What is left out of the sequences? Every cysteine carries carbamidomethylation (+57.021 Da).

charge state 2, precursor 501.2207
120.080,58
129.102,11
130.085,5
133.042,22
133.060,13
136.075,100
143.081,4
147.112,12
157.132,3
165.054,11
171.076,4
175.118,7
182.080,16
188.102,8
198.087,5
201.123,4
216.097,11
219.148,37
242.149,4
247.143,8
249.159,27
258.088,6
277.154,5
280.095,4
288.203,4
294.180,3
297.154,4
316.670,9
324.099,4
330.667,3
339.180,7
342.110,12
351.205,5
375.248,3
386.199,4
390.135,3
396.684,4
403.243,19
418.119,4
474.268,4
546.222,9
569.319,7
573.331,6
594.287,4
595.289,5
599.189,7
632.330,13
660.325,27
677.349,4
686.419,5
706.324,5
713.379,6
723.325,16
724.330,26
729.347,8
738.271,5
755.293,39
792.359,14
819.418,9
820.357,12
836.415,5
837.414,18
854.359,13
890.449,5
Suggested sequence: FVRPCCY (probable)
Chemical formula: C44H64N12O11S2 | Error: +1.0 ppm | Bond coverage: 5 of 6 | From protein: Importin N-terminal domain-containing protein (imb-2, A0A131MBF9)
Fragment annotation:
120.080,58 <imm. F>
129.102,11 <?>
130.085,5 <?>
133.042,22 <imm. C(cam)>
133.060,13 <?>
136.075,100 <imm. Y>
143.081,4 <?>
147.112,12 <?>
157.132,3 <?>
165.054,11 <?>
171.076,4 <?>
175.118,7 <?>
182.080,16 <y1>
188.102,8 <?>
198.087,5 <?>
201.123,4 <?>
216.097,11 <?>
219.148,37 <a2>
242.149,4 <?>
247.143,8 <b2>
249.159,27 <?>
258.088,6 <int(PC)>
277.154,5 <?>
280.095,4 <?>
288.203,4 <?>
294.180,3 <?>
297.154,4 <?>
316.670,9 <?>
324.099,4 <y2-H2O>
330.667,3 <b5²⁺>
339.180,7 <?>
342.110,12 <y2>
351.205,5 <?>
375.248,3 <a3>
386.199,4 <?>
390.135,3 <?>
396.684,4 <?>
403.243,19 <b3>
418.119,4 <int(PCC)>
474.268,4 <?>
546.222,9 <?>
569.319,7 <?>
573.331,6 <?>
594.287,4 <?>
595.289,5 <?>
599.189,7 <y4>
632.330,13 <a5>
660.325,27 <b5>
677.349,4 <?>
686.419,5 <?>
706.324,5 <?>
713.379,6 <?>
723.325,16 <?>
724.330,26 <?>
729.347,8 <?>
738.271,5 <y5-NH3>
755.293,39 <y5>
792.359,14 <a6>
819.418,9 <?>
820.357,12 <b6>
836.415,5 <?>
837.414,18 <?>
854.359,13 <y6>
890.449,5 <?>

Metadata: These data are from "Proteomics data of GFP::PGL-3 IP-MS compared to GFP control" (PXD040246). The material is from Caenorhabditis elegans. Sample details: material: embryos; treatment: heat stress (26 °C); extract: GFP-Trap immunoprecipitation. The digest was prepared with trypsin. MS/MS on Orbitrap Exploris 480, fragmentation by HCD.